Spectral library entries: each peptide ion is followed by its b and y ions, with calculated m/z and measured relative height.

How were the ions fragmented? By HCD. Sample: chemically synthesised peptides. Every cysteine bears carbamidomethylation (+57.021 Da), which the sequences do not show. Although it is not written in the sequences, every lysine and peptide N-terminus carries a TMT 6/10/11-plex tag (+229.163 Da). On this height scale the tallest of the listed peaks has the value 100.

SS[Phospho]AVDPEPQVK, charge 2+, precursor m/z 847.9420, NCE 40
317.202|27 (b1)
376.276|73 (y1)
475.344|31 (y2)
484.201|8 (b2)
555.238|4 (b3)
700.456|100 (y4)
769.333|8 (b5)
829.498|5 (y5)
926.551|51 (y6)
1041.578|4 (y7)

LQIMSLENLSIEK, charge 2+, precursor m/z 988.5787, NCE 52
343.254|82 (b1)
376.276|15 (y1)
471.313|100 (b2)
505.318|7 (y2)
584.397|29 (b3)
618.402|2 (y3)
705.434|2 (y4)
715.437|17 (b4)
802.469|12 (b5)
915.553|2 (b6)
1044.596|3 (b7)
1158.639|1 (b8)

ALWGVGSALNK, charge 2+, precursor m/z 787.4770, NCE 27
301.207|65 (b1)
376.276|29 (y1)
414.291|100 (b2)
487.795|1 (y8^2)
490.319|28 (y2)
580.835|3 (y9^2)
600.371|50 (b3)
603.403|15 (y3)
637.377|4 (y10^2)
657.392|26 (b4)
674.440|12 (y4)
756.461|32 (b5)
761.472|10 (y5)
813.482|8 (b6)
818.493|37 (y6)
900.514|5 (b7)
917.562|7 (y7)
971.551|5 (b8)
974.583|27 (y8)
1084.635|5 (b9)
1160.662|18 (y9)
1198.678|3 (b10)
1273.747|6 (y10)

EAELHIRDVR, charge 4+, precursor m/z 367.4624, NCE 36
175.119|26 (y1)
265.824|17 (y6^3)
273.161|3 (y4^2)
274.187|100 (y2)
303.519|1 (y7^3)
329.703|20 (y5^2)
359.213|59 (b1)
360.212|9 (b7^3)
389.214|6 (y3)
398.233|19 (y6^2)
430.250|46 (b2)
454.775|5 (y7^2)
519.296|1 (y8^2)
559.292|31 (b3)
672.377|3 (b4)

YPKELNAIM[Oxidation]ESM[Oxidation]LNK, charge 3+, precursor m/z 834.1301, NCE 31
376.276|33 (y1)
393.234|44 (b1)
488.797|22 (b4^2)
490.319|44 (y2)
545.339|22 (b5^2)
602.361|44 (b6^2)
603.403|33 (y3)
637.879|89 (b7^2)
694.421|100 (b8^2)
750.438|11 (y4)
767.939|33 (b9^2)
832.460|33 (b10^2)
837.470|22 (y5)
875.976|22 (b11^2)
949.494|11 (b12^2)
966.513|22 (y6)
1054.578|22 (y14^2)
1113.548|11 (y7)
1274.751|11 (b7)
1387.835|11 (b8)